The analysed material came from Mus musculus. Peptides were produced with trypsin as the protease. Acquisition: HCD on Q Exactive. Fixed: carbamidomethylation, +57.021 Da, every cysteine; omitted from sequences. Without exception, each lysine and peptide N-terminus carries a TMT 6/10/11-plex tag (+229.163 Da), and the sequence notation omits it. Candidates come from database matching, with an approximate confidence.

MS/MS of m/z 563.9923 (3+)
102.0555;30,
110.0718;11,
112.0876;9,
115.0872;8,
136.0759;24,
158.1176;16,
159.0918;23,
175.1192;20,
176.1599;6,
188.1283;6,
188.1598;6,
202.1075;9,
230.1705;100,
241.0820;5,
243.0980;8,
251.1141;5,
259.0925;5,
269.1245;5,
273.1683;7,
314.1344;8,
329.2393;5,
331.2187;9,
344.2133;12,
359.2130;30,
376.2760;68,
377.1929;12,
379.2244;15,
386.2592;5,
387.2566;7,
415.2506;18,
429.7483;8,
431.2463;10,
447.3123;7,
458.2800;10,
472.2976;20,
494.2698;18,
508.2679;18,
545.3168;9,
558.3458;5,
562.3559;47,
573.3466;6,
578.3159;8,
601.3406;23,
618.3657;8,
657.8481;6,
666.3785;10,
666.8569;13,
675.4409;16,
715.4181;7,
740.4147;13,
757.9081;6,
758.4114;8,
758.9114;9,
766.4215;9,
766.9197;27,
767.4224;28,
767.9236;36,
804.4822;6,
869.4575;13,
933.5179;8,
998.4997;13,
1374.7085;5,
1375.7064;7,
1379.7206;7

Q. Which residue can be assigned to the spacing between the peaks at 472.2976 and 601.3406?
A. The gap equals 129.0430 and corresponds to glutamate (E), which has a residue mass of 129.0426.

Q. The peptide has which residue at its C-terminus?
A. Lysine (K).

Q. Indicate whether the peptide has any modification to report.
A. No, none.

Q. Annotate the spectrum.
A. y1 376.2760 | y2 562.3559 | y3 675.4409 | y4 804.4822 | y5 933.5179 | y6++ 545.3168 | y8++ 666.3785 | b1 359.2130 | b2 472.2976 | b3 601.3406 | b4++ 379.2244 | b6++ 508.2679 | b8++ 657.8481 | y2-NH3++ 273.1683 | b4-NH3 740.4147 | b5-NH3 869.4575 | b6-NH3 998.4997 | a1 331.2187 | a3 573.3466 | Imm-E 102.0555 | Imm-R-NH3 112.0876 | Imm-W 159.0918 | whole tag 230.1705

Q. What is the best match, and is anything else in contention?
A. ELEREELWK - 0.99